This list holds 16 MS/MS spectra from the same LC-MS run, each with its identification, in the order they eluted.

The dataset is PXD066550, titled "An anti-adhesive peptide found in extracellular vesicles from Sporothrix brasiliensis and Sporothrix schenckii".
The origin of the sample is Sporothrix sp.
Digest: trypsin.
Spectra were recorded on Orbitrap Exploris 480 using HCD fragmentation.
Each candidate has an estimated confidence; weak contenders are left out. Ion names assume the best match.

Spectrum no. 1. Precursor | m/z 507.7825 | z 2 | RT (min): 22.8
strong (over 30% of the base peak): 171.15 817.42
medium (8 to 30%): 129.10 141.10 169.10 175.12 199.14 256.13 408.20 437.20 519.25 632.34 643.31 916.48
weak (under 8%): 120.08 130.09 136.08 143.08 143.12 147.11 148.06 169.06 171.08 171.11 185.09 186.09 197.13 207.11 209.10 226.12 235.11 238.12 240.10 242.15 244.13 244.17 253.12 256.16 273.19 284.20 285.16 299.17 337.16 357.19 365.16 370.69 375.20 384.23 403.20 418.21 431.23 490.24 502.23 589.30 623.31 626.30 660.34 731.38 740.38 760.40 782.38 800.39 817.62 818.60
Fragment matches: 129.10 is y1-H2O, 130.09 is y1-NH3, 143.12 is a2, 147.11 is y1, 171.11 is b2, 284.20 is b3, 357.19 is y9-H2O++, 589.30 is y7, 643.31 is y8-NH3, 660.34 is y8, 731.38 is y9
Ranking:
1. AVLAAAGGEAGK: 90%
Probably co-isolated: VVGQITNER (2+, m/z 508.28): 175.12 is y1, 199.14 is b2, 384.23 is b4, 418.21 is y3, 519.25 is y4, 632.34 is y5, 760.40 is y6, 817.42 is y7

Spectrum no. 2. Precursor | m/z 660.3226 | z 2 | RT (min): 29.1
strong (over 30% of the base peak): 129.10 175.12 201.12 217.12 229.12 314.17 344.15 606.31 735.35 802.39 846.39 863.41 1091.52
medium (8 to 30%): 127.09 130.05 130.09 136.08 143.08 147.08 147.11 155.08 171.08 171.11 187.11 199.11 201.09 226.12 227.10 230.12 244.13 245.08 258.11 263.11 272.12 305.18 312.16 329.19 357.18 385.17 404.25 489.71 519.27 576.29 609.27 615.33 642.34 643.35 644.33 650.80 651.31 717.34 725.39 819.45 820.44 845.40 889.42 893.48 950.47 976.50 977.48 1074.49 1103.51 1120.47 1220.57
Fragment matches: 129.10 is y1-H2O, 130.09 is y1-NH3, 147.11 is y1, 201.12 is a2, 229.12 is b2, 230.12 is int QE-CO, 245.08 is int ED, 258.11 is int QE, 272.12 is int DVG, 305.18 is y3, 344.15 is b3, 357.18 is int DLQ, 404.25 is y4, 519.27 is y5, 606.31 is y6, 717.34 is y7-H2O, 735.35 is y7, 845.40 is y8-H2O, 846.39 is y8-NH3, 863.41 is y8, 976.50 is y9, 1074.49 is y10-NH3, 1091.52 is y10, 1220.57 is y11
Ranking:
1. VEDLQESDVGTK: 99%
Probably co-isolated: QSDVSPEAMQAR (2+, m/z 659.81): 175.12 is y1, 576.29 is y5, 802.39 is y7, 889.42 is y8, 1103.51 is y10

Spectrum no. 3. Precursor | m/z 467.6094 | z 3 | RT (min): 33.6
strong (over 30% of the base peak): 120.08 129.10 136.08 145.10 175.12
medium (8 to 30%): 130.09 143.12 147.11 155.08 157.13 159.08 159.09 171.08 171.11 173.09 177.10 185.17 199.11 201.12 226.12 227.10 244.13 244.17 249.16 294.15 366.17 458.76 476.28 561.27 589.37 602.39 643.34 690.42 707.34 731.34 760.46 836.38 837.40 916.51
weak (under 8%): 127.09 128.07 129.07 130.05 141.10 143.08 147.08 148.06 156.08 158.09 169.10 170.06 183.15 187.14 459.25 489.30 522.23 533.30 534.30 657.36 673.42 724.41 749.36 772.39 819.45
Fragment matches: 158.09 is y1-NH3, 175.12 is y1, 458.76 is y8++, 459.25 is y4-NH3, 476.28 is y4, 589.37 is y5, 690.42 is y6, 819.45 is y7, 916.51 is y8
Ranking:
1. KLDKPETLSTIR: 90%

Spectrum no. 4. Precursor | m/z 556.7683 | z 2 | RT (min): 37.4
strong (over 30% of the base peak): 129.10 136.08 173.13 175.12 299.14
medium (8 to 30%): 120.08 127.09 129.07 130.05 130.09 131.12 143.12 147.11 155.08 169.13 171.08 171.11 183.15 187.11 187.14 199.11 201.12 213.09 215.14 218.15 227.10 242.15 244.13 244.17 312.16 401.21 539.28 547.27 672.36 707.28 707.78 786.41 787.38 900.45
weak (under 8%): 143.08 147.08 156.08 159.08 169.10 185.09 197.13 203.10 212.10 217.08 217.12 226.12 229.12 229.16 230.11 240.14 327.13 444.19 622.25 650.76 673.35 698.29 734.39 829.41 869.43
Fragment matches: 129.10 is y1-H2O, 130.09 is y1-NH3, 136.08 is immonium Y, 147.11 is y1, 201.12 is y2-NH3, 218.15 is y2, 299.14 is a2, 327.13 is b2, 672.36 is y6, 786.41 is y7
Ranking:
1. YYNPELDAK: 99%

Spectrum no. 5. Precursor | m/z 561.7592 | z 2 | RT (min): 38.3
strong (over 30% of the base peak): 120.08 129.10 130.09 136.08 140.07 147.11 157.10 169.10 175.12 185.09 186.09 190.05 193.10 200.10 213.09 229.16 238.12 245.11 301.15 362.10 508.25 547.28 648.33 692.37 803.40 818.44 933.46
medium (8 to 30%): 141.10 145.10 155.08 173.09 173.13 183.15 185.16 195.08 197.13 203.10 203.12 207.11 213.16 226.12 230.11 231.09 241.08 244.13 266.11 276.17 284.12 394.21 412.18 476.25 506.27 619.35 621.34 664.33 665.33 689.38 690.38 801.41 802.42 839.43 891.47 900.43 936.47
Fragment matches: 175.12 is y1, 190.05 is b1, 226.12 is int TAA-H2O, 241.08 is b2-CH4SO, 244.13 is int TAA, 276.17 is y2, 362.10 is b3, 476.25 is y4, 547.28 is y5, 648.33 is y6, 801.41 is y8-NH3, 818.44 is y8, 933.46 is y9
Ranking:
1. (ac)-M(ox)DGLTAAETR: 99%

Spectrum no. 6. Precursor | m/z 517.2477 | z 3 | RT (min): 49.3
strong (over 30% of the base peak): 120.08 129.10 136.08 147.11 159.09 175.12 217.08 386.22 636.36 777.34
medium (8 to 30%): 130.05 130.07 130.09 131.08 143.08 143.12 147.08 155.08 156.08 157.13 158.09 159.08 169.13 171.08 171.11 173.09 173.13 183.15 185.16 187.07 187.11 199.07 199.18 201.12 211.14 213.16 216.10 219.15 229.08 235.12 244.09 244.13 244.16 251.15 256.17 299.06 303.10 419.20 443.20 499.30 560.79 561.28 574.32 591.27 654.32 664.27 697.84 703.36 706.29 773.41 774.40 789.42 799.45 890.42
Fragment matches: 120.08 is immonium F, 158.09 is y1-NH3, 159.09 is immonium W, 175.12 is y1, 216.10 is a2, 244.09 is b2, 386.22 is y3, 499.30 is y4, 560.79 is y9++, 561.28 is y9++ isotope, 636.36 is y5, 773.41 is y6, 777.34 is b6
Ranking:
1. NEWAEFHHLPNR: 99%

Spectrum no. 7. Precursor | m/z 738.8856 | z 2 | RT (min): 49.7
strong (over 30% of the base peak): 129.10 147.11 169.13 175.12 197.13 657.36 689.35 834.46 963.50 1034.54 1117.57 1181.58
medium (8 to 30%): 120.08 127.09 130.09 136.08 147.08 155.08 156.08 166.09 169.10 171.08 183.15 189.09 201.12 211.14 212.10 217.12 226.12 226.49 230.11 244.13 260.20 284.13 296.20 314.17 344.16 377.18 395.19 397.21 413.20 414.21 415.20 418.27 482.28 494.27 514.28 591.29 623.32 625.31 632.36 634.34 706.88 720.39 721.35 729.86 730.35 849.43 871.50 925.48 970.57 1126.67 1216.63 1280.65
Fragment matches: 129.10 is y1-H2O, 130.09 is y1-NH3, 147.11 is y1, 169.13 is a2, 197.13 is b2, 260.20 is y2, 296.20 is b3, 344.16 is int PVM(ox), 415.20 is int PVM(ox)A, 418.27 is y4, 591.29 is y11++, 625.31 is b6-H2O, 634.34 is y6, 689.35 is y13++, 706.88 is precursor-CH4SO++, 730.35 is b7, 834.46 is y8, 963.50 is y9, 1034.54 is y10, 1117.57 is y11-CH4SO, 1181.58 is y11, 1280.65 is y12
Ranking:
1. VPVM(ox)AESISEGTLK: 99%

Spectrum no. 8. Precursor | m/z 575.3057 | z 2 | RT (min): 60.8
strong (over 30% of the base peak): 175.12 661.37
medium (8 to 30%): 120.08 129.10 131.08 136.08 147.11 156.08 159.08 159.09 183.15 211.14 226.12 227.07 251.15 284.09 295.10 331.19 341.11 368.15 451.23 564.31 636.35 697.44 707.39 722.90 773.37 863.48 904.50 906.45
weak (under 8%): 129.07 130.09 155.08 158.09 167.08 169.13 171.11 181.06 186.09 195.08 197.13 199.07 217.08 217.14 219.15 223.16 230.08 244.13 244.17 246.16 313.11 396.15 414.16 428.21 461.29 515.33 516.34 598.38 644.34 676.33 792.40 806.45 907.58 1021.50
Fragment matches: 120.08 is immonium F, 129.07 is b2, 158.09 is a3, 175.12 is y1, 186.09 is b3, 636.35 is y5, 707.39 is y6, 806.45 is y7, 863.48 is y8
Ranking:
1. GAGTGVASFLNR: 99%
Probably co-isolated: EDGGMPLFER (2+, m/z 575.76): 451.23 is y3, 564.31 is y4, 661.37 is y5, 906.45 is y8

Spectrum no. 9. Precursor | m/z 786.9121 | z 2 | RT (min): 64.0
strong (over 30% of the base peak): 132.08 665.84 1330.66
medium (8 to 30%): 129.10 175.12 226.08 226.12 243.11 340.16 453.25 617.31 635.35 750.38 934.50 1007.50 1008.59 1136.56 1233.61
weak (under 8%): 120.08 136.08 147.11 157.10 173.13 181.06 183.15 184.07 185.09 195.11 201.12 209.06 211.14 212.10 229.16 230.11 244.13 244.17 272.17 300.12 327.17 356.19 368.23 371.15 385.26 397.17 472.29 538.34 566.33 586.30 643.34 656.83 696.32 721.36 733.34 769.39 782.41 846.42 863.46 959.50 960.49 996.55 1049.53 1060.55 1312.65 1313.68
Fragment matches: 173.13 is a2, 175.12 is y1, 201.12 is b2, 272.17 is y2, 586.30 is y5, 643.34 is y11++, 733.34 is y6, 782.41 is y7-CH4SO, 846.42 is y7, 959.50 is y8, 996.55 is y9-CH4SO, 1060.55 is y9
Ranking:
1. SISPQTLIM(ox)GQEPR: 90%

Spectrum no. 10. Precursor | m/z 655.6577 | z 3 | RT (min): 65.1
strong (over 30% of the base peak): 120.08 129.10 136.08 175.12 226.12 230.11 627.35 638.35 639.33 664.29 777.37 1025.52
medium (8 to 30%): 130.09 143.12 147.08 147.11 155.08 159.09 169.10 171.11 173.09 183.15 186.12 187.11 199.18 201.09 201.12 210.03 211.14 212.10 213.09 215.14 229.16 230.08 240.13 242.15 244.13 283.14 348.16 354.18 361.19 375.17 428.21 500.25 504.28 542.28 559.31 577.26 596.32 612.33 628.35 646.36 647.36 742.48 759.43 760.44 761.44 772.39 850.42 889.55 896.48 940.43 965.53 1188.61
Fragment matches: 136.08 is immonium Y, 175.12 is y1, 577.26 is y5, 627.35 is b5, 664.29 is y6, 777.37 is y7, 896.48 is b8, 940.43 is y8, 1025.52 is b9
Ranking:
1. LRDEIPTAEYLSSEADR: 90%

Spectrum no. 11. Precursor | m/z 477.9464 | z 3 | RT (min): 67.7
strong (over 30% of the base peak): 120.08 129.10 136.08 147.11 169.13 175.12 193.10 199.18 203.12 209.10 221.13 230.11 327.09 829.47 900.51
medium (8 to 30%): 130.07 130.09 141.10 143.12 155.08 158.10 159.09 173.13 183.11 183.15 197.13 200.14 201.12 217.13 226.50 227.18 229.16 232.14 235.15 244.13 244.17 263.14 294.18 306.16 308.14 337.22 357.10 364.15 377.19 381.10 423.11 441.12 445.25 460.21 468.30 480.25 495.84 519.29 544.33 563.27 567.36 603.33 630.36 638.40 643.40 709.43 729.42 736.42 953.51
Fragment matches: 159.09 is immonium W, 175.12 is y1, 199.18 is a2, 227.18 is b2, 232.14 is y2, 306.16 is int PAH, 377.19 is int PAHA, 445.25 is y4, 519.29 is y9++, 544.33 is y5, 563.27 is int PAHAW, 603.33 is y11++, 643.40 is y6, 829.47 is y7, 900.51 is y8
Ranking:
1. LLPAHAWVVNVGR: 99%

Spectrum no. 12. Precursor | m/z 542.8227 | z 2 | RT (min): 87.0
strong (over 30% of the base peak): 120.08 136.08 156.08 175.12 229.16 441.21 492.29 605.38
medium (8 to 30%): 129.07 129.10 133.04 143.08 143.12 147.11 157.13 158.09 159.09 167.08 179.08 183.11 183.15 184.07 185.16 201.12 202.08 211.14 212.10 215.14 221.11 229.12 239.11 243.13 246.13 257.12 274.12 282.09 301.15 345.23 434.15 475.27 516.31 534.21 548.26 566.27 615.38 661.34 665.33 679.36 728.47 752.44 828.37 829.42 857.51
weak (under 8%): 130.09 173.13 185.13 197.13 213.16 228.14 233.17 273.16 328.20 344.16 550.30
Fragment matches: 129.07 is b2, 158.09 is y1-NH3, 175.12 is y1, 228.14 is b3, 516.31 is y4, 615.38 is y5, 728.47 is y6, 857.51 is y7
Ranking:
1. GAVELVDLIR: 85%
2. GAVELIDLVR: 5%
More than one sequence is compatible with the scan.

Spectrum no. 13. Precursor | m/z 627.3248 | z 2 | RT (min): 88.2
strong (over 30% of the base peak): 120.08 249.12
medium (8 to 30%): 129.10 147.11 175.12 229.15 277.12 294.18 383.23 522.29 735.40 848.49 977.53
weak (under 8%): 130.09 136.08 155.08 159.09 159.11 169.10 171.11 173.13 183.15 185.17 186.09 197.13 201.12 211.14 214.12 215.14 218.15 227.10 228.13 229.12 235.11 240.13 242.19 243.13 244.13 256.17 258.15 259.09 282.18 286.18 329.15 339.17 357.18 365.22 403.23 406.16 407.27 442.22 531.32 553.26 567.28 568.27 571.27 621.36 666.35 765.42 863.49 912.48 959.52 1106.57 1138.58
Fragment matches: 120.08 is immonium F, 129.10 is y1-H2O, 130.09 is y1-NH3, 147.11 is y1, 201.12 is int DL-CO, 214.12 is int NV, 215.14 is int EL-CO, 228.13 is int LN, 229.12 is int DL, 243.13 is int EL, 249.12 is a2, 277.12 is b2, 294.18 is y2, 329.15 is int NVD, 339.17 is int ELN-H2O, 357.18 is int ELN, 406.16 is b3, 407.27 is y3, 522.29 is y4, 621.36 is y5, 735.40 is y6, 848.49 is y7, 959.52 is y8-H2O, 977.53 is y8, 1106.57 is y9
Ranking:
1. FEELNVDLFK: 99%

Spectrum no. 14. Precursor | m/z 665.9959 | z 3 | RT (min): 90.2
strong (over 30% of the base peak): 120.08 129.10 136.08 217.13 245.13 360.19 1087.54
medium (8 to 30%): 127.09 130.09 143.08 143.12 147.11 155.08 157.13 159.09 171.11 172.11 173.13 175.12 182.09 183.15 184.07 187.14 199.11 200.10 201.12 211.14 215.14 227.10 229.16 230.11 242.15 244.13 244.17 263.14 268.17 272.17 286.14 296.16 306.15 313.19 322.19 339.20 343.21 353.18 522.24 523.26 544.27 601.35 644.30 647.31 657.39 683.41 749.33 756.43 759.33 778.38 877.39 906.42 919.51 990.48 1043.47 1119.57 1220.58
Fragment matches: 120.08 is immonium F, 159.09 is immonium W, 172.11 is y3++, 175.12 is y1, 182.09 is b2-H2O, 200.10 is b2, 242.15 is int ALG, 296.16 is b3-NH3, 313.19 is b3, 322.19 is int ALH, 343.21 is y3, 353.18 is b4-NH3, 522.24 is y8++, 759.33 is y6, 778.38 is y14++, 906.42 is y7, 1043.47 is y8
Ranking:
1. QALGAAAADALHFDWDAPR: 90%

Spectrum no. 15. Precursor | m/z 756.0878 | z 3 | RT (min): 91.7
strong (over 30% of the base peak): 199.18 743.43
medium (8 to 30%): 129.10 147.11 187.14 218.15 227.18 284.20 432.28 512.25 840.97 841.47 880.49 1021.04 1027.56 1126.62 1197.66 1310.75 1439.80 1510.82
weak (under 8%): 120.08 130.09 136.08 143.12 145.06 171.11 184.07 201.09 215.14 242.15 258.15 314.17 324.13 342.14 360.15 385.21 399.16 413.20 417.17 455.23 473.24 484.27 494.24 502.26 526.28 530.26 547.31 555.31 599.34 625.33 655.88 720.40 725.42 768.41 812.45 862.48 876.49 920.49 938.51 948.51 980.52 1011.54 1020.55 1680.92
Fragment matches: 120.08 is immonium F, 129.10 is y1-H2O, 130.09 is y1-NH3, 143.12 is int LG-CO, 145.06 is int GS, 147.11 is y1, 171.11 is int LG, 187.14 is int TI-CO, 199.18 is a2, 201.09 is int AE, 215.14 is int TI, 218.15 is y2, 227.18 is b2, 242.15 is int AGI, 258.15 is int LGS, 284.20 is b3, 385.21 is int AELA, 432.28 is y4, 526.28 is int PVDTI, 547.31 is y5, 625.33 is b8-H2O, 655.88 is y12++, 720.40 is y13++, 725.42 is y7-H2O, 743.43 is y7, 812.45 is y15++, 840.97 is y16++, 841.47 is y16++ isotope, 862.48 is y8-H2O, 876.49 is y17++, 880.49 is y8, 948.51 is y19++, 1011.54 is y21-H2O++, 1020.55 is y21++, 1021.04 is y21++ isotope, 1027.56 is y9, 1126.62 is y10, 1197.66 is y11, 1310.75 is y12, 1439.80 is y13, 1510.82 is y14, 1680.92 is y16
Ranking:
1. LLGSGSAGIAELAVFHPVDTIAK: 99%

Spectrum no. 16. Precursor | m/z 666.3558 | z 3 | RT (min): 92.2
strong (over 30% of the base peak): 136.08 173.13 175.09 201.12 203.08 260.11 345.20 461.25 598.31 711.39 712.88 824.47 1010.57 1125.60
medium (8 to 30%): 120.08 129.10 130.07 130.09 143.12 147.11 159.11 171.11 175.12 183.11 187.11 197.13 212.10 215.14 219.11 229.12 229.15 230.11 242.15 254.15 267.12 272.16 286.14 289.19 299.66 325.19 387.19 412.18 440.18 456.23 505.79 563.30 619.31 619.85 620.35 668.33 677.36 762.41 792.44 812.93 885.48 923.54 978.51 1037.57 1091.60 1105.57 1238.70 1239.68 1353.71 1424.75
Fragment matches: 143.12 is int GL-CO, 159.11 is int SV-CO, 171.11 is int GL, 173.13 is int TV-CO, 175.09 is a2, 175.12 is y1, 183.11 is int TV-H2O, 187.11 is int SV, 197.13 is int LT-H2O, 201.12 is int TV, 203.08 is b2, 212.10 is int GAT-H2O, 215.14 is int LT, 229.12 is int DL, 230.11 is int GAT, 242.15 is int AGL, 254.15 is int GLT-H2O, 260.11 is b3, 272.16 is int GLT, 286.14 is int VAD, 299.66 is y6++, 387.19 is int TVAD, 456.23 is b5-H2O, 461.25 is y5, 505.79 is y10++, 563.30 is y11++, 598.31 is y6, 619.85 is y12++, 620.35 is y12++ isotope, 677.36 is y13++, 711.39 is y7, 712.88 is y14++, 762.41 is y15++, 812.93 is y16++, 824.47 is y8, 923.54 is y9, 1010.57 is y10, 1125.60 is y11, 1238.70 is y12, 1353.71 is y13, 1424.75 is y14
Ranking:
1. MAGLTVADLDSVILHGGATR: 99%